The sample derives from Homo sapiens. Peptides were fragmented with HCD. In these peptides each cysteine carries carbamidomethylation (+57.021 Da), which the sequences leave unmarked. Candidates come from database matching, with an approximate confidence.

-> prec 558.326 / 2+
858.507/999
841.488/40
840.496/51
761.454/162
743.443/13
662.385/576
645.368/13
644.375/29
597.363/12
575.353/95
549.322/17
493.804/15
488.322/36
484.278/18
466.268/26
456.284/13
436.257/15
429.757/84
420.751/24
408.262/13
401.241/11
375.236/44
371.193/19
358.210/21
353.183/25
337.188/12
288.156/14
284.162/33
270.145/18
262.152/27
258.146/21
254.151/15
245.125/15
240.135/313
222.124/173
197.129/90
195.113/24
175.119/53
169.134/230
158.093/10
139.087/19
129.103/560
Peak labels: 858.507 = y8, 662.385 = y6, 240.135 = b2-H2O, 169.134 = internal PV-CO, 761.454 = y7, 575.353 = y5, 197.129 = internal PV, 429.757 = y8²⁺, 175.119 = y1, 840.496 = y8-H2O, 375.236 = y3, 841.488 = y8-NH3, 488.322 = y4, 284.162 = internal PVS, 644.375 = y6-H2O, 262.152 = y2, 420.751 = y8-H2O²⁺, 358.210 = y3-NH3, 258.146 = b2, 371.193 = internal PVSS, 484.278 = internal PVSSI, 270.145 = internal SSI-H2O, 549.322 = precursor-H2O²⁺, 245.125 = y2-NH3, 493.804 = y9²⁺, 436.257 = b4-H2O, 288.156 = internal SSI, 743.443 = y7-H2O, 597.363 = internal PVSSIL, 337.188 = b3-H2O, 401.241 = internal SSIL, 158.093 = y1-NH3
Possible sequences:
  EKPVSSILSR	confident, 99%
Theoretical neutral mass: 1114.6346 Da | Bonds covered: 9 of 9 | Protein: Ena/VASP-like protein (EVL, Q9UI08) | Residues: 333-342 | Residues whose order the peaks leave open: none